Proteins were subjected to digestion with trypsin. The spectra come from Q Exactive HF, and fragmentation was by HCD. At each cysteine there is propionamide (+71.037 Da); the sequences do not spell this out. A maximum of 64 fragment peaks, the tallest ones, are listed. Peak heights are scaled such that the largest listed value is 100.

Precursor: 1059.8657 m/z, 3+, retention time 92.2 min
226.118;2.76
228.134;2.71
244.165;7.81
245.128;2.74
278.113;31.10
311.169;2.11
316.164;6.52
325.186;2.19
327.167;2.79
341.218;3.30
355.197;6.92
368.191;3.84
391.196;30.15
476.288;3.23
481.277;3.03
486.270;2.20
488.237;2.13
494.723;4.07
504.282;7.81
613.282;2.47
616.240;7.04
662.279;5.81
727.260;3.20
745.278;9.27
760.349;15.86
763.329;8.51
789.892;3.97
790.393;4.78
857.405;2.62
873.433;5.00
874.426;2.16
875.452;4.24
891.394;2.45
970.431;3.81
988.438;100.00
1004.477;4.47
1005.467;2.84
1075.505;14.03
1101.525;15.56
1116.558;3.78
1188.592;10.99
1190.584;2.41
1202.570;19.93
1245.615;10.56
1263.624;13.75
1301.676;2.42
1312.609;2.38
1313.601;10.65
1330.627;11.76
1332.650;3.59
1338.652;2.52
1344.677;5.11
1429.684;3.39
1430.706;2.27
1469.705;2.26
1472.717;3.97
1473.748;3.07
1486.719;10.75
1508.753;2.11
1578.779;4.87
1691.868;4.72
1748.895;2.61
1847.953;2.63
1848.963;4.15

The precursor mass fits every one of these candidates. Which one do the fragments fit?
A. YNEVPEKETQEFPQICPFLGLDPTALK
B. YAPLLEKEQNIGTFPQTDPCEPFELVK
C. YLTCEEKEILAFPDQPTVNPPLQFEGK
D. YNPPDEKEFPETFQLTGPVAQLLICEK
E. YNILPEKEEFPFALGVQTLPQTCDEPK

E, namely YNILPEKEEFPFALGVQTLPQTCDEPK.

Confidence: very high
Annotation: 244.165 [y2] | 488.237 [y4] | 662.279 [y5] | 763.329 [y6] | 891.394 [y7] | 988.438 [y8] | 494.723 [y8²⁺] | 1101.525 [y9] | 1202.570 [y10] | 1330.627 [y11] | 1429.684 [y12] | 1486.719 [y13] | 278.113 [b2] | 391.196 [b3] | 504.282 [b4] | 1116.558 [b9] | 1263.624 [b10] | 1578.779 [b13] | 789.892 [b13²⁺] | 1691.868 [b14] | 1748.895 [b15] | 1847.953 [b16] | 355.197 [y3-H2O] | 970.431 [y8-H2O] | 1312.609 [y11-H2O] | 1313.601 [y11-NH3] | 1469.705 [y13-NH3] | 486.270 [b4-H2O] | 1245.615 [b10-H2O] | 476.288 [a4] | 226.118 [PQ internal] | 228.134 [NI internal] | 245.128 [FP internal] | 316.164 [PFA internal] | 327.167 [PQT internal] | 341.218 [NIL internal] | 613.282 [PEKEE internal] | 616.240 [PQTCD internal] | 745.278 [PQTCDE internal] | 760.349 [PEKEEF internal] | 790.393 [b13²⁺ isotope] | 1848.963 [b16 isotope]